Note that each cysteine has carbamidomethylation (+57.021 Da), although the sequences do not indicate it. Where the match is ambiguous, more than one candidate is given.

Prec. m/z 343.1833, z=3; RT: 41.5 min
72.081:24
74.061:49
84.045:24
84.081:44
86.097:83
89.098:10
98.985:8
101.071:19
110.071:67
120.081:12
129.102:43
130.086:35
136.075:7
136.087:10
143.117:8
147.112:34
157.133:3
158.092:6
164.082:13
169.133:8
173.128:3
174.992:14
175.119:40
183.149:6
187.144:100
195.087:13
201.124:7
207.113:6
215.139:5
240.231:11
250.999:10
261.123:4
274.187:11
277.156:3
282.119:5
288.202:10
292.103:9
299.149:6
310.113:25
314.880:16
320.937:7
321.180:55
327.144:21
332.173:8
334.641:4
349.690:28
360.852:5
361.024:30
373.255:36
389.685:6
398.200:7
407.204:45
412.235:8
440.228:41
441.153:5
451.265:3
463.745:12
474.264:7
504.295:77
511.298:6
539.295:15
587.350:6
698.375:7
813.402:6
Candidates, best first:
1. TLDGHMVVR - 0.99
Modified residues: none | Precursor error: +0.0 ppm | Matched intensity: 56% | Cleavages seen: 8 of 8 | From protein: Neural cell adhesion molecule 1 (Ncam1, P13595) | Location: 355-363 | Observed mass: 1026.528 Da | Order not fixed by the main ion series: none
Peak assignments:
y1+ 175.119
y2+ 274.187
y3+ 373.255
y4+ 504.295
y5++ 321.180
y6+ 698.375
y6++ 349.690
y7+ 813.402
y7++ 407.204
y8++ 463.745
b2+ 215.139
y1-NH3+ 158.092
y7-H2O++ 398.200
a1+ 74.061
a2+ 187.144
internal-GH 195.087
internal-DGH 310.113
internal-DGHM 441.153
imm V 72.081
imm L/I 86.097
imm H 110.071

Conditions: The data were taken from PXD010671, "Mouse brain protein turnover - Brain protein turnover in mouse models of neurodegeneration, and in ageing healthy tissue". The origin of the sample is Mus musculus. Sample conditions: medium: heavy lysine (13C6-lysine) diet. The protease here was trypsin. Acquisition: HCD on Q Exactive.